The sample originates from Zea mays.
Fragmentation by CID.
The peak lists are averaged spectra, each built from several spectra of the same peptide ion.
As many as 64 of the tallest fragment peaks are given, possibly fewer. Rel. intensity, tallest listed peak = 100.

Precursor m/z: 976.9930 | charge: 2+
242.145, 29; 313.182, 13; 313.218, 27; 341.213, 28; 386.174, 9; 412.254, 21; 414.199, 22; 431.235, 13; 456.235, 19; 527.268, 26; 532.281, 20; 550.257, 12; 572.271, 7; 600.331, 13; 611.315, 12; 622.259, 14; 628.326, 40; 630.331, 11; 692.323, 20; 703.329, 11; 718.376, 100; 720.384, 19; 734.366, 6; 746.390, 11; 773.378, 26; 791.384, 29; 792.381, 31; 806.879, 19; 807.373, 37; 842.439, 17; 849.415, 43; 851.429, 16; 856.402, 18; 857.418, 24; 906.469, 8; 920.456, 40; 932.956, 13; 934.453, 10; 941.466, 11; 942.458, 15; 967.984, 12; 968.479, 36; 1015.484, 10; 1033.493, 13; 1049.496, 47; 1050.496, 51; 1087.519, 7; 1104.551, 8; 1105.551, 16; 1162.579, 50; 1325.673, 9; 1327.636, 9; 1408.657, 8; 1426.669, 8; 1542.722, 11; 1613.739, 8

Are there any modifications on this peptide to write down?
No modifications to list.

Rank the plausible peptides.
{"AGLVADTYLEAMSVTHFK": "near certain, 99%"}

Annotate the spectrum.
m/z 431.235: y3
m/z 532.281: y4
m/z 718.376: y6
m/z 849.415: y7
m/z 920.456: y8
m/z 1049.496: y9
m/z 1162.579: y10
m/z 1325.673: y11
m/z 1426.669: y12
m/z 806.879: y14++
m/z 856.402: y15++
m/z 941.466: y17++
m/z 242.145: b3
m/z 341.213: b4
m/z 412.254: b5
m/z 527.268: b6
m/z 628.326: b7
m/z 791.384: b8
m/z 1033.493: b10
m/z 1104.551: b11
m/z 414.199: y3-NH3
m/z 1408.657: y12-H2O
m/z 932.956: y17-NH3++
m/z 773.378: b8-H2O
m/z 1015.484: b10-H2O
m/z 313.218: a4
m/z 600.331: a7
m/z 967.984: precursor-H2O++
m/z 968.479: precursor-NH3++
m/z 386.174: internal-THF
m/z 807.373: y14++ 13C
m/z 1050.496: y9 13C

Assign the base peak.
m/z 718.376: y6, the last 6 residues (SVTHFK), charge 1+.

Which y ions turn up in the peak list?
y3, y4, y6, y7, y8, y9, y10, y11, y12, y14, y15 and y17.

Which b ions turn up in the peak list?
b3, b4, b5, b6, b7, b8, b10 and b11.

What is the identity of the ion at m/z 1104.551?
The peak at m/z 1104.551 is b11: the first 11 residues (AGLVADTYLEA), charge 1+.